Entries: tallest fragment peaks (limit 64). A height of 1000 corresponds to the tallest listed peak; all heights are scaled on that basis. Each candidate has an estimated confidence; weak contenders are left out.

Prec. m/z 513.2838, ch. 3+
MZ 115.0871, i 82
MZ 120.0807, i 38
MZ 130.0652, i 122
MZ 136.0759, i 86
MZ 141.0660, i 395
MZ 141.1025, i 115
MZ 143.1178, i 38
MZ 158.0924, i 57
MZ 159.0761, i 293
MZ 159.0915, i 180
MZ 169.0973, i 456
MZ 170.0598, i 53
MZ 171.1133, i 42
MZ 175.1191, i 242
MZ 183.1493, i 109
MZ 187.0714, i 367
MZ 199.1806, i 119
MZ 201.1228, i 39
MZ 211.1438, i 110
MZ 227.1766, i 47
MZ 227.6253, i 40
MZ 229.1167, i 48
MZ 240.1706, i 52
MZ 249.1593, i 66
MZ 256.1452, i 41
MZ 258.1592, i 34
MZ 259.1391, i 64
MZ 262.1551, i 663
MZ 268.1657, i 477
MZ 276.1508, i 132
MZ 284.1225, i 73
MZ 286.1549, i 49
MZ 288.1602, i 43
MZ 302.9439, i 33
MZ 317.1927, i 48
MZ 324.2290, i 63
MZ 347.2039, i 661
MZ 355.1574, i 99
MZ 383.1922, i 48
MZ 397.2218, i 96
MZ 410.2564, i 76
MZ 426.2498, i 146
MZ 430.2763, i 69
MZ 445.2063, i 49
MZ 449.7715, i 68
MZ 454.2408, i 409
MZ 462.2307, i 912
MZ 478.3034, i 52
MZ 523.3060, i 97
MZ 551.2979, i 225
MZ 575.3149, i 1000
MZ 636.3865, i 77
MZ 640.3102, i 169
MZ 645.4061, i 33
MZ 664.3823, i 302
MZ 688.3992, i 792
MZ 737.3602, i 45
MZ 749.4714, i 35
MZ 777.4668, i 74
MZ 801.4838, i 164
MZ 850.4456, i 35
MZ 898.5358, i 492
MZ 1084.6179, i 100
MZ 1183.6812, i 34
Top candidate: ADPAVWPLLLDATR
Posterior probability: 99%
Theoretical neutral mass: 1536.8300 Da
Bonds covered: 11 of 13
Protein: N5,N10-methylenetetrahydromethanopterin reductase-related protein (FRAAL4774, Q0RGH2)
Observed mass: 1536.830 Da
Peak labels:
m/z 175.1191: y_1
m/z 347.2039: y_3
m/z 462.2307: y_4
m/z 575.3149: y_5
m/z 288.1602: y_5^2
m/z 688.3992: y_6
m/z 801.4838: y_7
m/z 898.5358: y_8
m/z 449.7715: y_8^2
m/z 1084.6179: y_9
m/z 1183.6812: y_10
m/z 187.0714: b_2
m/z 284.1225: b_3
m/z 355.1574: b_4
m/z 640.3102: b_6
m/z 737.3602: b_7
m/z 850.4456: b_8
m/z 158.0924: y_1-NH3
m/z 258.1592: y_2-H2O
m/z 259.1391: y_2-NH3
m/z 445.2063: y_4-NH3
m/z 159.0761: a_2
m/z 141.1025: PA-CO internal
m/z 143.1178: AV-CO internal
m/z 169.0973: PA internal
m/z 171.1133: AV internal
m/z 183.1493: PL-CO internal
m/z 199.1806: LL-CO internal
m/z 201.1228: LD-CO internal
m/z 211.1438: PL internal
m/z 227.1766: LL internal
m/z 229.1167: LD internal
m/z 268.1657: PAV internal
m/z 286.1549: VW internal
m/z 324.2290: PLL internal
m/z 383.1922: DPAV internal
m/z 397.2218: WPL internal
m/z 551.2979: PAVWP internal
m/z 664.3823: PAVWPL internal
m/z 159.0915: immonium W

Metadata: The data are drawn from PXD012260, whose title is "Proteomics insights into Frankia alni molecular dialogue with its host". Sample from Frankia alni ACN14a. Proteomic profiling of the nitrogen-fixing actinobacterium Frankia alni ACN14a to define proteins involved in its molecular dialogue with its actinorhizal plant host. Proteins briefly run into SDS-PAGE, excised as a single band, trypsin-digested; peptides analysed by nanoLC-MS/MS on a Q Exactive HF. The sample: strain: ACN14a. Protease: trypsin.